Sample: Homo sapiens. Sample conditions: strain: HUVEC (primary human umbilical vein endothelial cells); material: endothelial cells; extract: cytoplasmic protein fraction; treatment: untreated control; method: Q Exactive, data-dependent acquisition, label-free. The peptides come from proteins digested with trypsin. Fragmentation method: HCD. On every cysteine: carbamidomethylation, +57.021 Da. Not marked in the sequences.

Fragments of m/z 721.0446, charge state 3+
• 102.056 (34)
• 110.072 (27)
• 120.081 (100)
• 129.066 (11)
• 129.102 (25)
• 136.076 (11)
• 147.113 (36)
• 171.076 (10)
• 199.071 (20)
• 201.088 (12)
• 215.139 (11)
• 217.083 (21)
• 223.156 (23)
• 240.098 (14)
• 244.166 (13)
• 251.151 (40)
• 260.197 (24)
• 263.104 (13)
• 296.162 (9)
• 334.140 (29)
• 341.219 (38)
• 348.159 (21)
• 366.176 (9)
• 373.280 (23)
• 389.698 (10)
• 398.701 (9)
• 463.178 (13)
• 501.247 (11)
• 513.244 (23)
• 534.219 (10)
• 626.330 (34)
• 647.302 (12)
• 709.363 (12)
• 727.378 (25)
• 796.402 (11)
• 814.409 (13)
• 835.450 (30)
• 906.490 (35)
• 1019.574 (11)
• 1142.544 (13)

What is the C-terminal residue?
K = lysine.

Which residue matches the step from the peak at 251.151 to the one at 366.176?
The match is asparagine (N) with deamidation: gap 115.025, residue mass 115.027.

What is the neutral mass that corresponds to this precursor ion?
First m/z − 1.00728, then × 3: 2160.112 Da.

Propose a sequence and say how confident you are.
HLN[Deamidated]FLTSEQALADFAELIK
Conf.: very high

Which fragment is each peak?
102.056 = imm(E); 110.072 = imm(H); 120.081 = imm(F); 129.102 = y1-H2O; 147.113 = y1; 199.071 = SE-H2O internal; 201.088 = AE internal; 215.139 = LT internal; 217.083 = SE internal; 223.156 = a2; 251.151 = b2; 260.197 = y2; 263.104 = N[Deamidated]F internal; 334.140 = ADF internal; 366.176 = b3; 373.280 = y3; 398.701 = b7-H2O^2+; 463.178 = DFAE internal; 513.244 = b4; 626.330 = b5; 709.363 = b6-H2O; 727.378 = b6; 796.402 = b7-H2O; 814.409 = b7; 835.450 = y7; 906.490 = y8; 1019.574 = y9; 1142.544 = b10

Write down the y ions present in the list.
y1, y2, y3, y7, y8 and y9.

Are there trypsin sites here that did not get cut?
It has none.

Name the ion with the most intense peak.
Ion: imm(F). m/z: 120.081. Corresponds to the immonium ion of phenylalanine.

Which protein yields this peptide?
Lysosomal Pro-X carboxypeptidase (PRCP, P42785), residues 141 to 159.